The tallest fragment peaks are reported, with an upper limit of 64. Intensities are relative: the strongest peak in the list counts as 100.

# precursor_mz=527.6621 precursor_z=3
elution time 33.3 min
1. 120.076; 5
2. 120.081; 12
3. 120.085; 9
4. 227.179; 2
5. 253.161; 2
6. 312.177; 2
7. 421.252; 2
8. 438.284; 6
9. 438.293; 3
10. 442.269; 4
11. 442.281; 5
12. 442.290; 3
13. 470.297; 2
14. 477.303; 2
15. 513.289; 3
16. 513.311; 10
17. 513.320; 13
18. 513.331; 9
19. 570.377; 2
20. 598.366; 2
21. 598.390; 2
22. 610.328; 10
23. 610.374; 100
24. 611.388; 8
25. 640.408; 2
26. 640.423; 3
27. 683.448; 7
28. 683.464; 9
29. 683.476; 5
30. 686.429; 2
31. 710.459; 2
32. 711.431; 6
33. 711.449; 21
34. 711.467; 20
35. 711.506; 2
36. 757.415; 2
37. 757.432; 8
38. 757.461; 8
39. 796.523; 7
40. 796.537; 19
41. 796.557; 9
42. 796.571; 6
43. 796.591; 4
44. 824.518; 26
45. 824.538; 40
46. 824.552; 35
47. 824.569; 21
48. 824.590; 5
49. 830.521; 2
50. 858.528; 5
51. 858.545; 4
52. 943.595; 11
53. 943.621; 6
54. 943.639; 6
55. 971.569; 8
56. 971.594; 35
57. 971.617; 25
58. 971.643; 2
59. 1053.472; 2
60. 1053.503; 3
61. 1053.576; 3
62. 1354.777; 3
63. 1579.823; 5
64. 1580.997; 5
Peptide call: LLSRVAALFPALRPG
Certainty: almost certain, 99%
Calculated monoisotopic mass: 1579.9562 Da | Residues the ladder does not order: S3-R4, V5-A6, L12-G15
Fragment matches: 610.374 is y6 | 824.538 is b8 | 971.594 is b9 | 711.449 is b7 | 796.537 is a8 | 120.081 is imm. F | 943.595 is a9 | 513.311 is y5 | 757.432 is y7 | 611.388 is y6 isotope | 683.448 is a7 | 438.284 is int. PALR | 442.281 is y4 | 1354.777 is y13 | 640.408 is b6 | 227.179 is b2 | 470.297 is b4 | 477.303 is b9-H2O++ | 312.177 is y3-NH3

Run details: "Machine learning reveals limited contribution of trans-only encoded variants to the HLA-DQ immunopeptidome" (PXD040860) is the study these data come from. The biological material was derived from Homo sapiens. Experimental condition: run type: fraction series; strain: IHW09063; material: HLA-homozygous B lymphoblastoid cells; medium: RPMI with 15% fetal bovine serum and sodium pyruvate; extract: HLA-DQ-bound peptides (SPVL3 antibody affinity eluate); fraction: RP-HPLC fraction 25. The peptides under study were measured in the absence of a protease digestion step. Tandem mass spectra were obtained on TripleTOF 5600.